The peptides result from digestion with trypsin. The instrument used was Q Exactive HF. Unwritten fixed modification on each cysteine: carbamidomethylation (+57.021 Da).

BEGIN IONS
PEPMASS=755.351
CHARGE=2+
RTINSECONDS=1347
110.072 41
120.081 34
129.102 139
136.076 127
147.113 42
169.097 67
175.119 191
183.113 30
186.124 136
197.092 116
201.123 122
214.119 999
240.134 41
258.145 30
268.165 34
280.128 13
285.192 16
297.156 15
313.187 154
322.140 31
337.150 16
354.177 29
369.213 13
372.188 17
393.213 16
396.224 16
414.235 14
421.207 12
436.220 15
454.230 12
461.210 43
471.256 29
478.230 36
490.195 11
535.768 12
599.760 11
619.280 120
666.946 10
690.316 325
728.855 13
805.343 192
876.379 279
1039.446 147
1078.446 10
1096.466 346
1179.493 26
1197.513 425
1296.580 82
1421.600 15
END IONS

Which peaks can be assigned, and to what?
y1 = 175.12, y4 = 461.21, y6 = 619.28, y7 = 690.32, y8 = 805.34, y9 = 876.38, y10 = 1039.45, y11 = 1096.47, y12 = 1197.51, y13 = 1296.58, b2 = 214.12, b3 = 313.19, b4 = 414.24, b5 = 471.26, y7-NH3^2 = 337.15, y11-H2O = 1078.45, y12-H2O = 1179.49, b2-NH3 = 197.09, b4-H2O = 396.22, b5-NH3 = 454.23, a2 = 186.12, a3 = 285.19, internal-VT-H2O = 183.11, internal-VT = 201.12, internal-VTG-H2O = 240.13, internal-VTG = 258.15, internal-TGY = 322.14, internal-NVTG = 372.19, internal-VTGY = 421.21, imm Y = 136.08

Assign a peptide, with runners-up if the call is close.
#1 VNVTGYADAGTGNDR (99%)

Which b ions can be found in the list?
b2, b3, b4 and b5.